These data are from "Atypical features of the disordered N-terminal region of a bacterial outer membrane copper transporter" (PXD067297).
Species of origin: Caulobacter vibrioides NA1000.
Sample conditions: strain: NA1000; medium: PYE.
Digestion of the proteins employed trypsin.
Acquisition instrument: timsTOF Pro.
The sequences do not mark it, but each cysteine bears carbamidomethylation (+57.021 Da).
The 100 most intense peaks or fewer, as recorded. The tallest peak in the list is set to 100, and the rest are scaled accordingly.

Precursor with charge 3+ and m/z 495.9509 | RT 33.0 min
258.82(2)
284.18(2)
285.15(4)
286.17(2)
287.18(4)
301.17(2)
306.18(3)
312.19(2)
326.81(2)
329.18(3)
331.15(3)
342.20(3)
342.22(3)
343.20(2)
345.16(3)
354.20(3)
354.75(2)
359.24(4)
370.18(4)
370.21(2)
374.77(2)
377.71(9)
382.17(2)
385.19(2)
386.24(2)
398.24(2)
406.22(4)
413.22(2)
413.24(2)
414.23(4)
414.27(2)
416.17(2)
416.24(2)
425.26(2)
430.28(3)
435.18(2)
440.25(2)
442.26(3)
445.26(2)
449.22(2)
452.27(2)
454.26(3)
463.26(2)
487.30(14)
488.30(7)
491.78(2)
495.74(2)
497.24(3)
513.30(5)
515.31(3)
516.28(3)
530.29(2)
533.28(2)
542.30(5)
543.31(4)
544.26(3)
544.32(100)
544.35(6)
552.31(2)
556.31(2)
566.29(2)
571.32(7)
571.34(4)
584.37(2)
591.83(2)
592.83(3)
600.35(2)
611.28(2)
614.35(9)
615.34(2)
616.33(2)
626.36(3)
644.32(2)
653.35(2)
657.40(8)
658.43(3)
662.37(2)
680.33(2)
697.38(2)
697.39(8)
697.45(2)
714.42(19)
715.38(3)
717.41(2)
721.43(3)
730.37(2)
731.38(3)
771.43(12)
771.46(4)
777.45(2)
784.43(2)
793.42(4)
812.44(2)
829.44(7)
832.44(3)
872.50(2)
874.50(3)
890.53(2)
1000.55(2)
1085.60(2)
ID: TALVTGATGGIGGAIAR
Confidence in the match: confident, 99%
Modified residues: none
Formula: C63H112N20O21
Calculated monoisotopic mass: 1484.8311 Da
Bond coverage: 10 of 16
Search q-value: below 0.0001
From protein: 3-oxoacyl-[acyl-carrier-protein] reductase (CCNA_01747, A0A0H3C8Q3)
Location: 8-24
Order taken from the database: T1-L3, V4-T5, G6-A7, I15-R17
Interpreted peaks: 285.15: GGIG internal | 286.17: b3 | 329.18: VTGA internal | 342.22: y3-NH3 | 359.24: y3 | 377.71: y9-NH3++ | 413.24: y4-NH3 | 430.28: y4 | 463.26: y11-H2O++ | 487.30: y5 | 488.30: y5 13C | 491.78: y12-H2O++ | 542.30: y13-H2O++ | 544.32: y6 | 591.83: y14-H2O++ | 614.35: b7 | 657.40: y7 | 697.39: b8-H2O | 714.42: y8 | 771.43: y9 | 829.44: b10 | 872.50: y10 | 1000.55: y12